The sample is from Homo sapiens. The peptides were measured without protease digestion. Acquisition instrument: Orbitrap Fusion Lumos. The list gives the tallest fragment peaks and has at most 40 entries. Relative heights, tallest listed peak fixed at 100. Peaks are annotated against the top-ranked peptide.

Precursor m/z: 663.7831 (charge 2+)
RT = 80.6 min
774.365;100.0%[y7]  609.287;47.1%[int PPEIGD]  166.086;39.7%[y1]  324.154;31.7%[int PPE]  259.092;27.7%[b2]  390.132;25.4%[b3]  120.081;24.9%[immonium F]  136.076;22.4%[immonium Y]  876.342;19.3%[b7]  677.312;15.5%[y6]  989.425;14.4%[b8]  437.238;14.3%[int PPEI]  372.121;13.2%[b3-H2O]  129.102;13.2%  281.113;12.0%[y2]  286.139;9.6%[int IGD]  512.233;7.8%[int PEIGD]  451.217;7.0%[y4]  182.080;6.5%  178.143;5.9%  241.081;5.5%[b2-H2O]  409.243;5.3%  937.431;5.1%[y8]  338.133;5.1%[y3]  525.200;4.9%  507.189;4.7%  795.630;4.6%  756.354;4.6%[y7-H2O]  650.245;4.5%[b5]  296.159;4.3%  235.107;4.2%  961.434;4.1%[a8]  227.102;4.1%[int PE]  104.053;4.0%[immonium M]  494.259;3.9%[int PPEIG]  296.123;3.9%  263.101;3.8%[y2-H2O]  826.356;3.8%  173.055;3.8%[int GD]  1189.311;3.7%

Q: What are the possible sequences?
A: EEMYPPEIGDF (firm)

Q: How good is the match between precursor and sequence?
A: Theoretical m/z = 663.7816, thus error = +2.3 ppm.

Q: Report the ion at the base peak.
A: Peak m/z 774.365 -> y7: the last 7 residues (PPEIGDF), charge 1+.

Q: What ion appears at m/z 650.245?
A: The peak at m/z 650.245 is the ion b5, which here means the first 5 residues (EEMYP), charge 1+.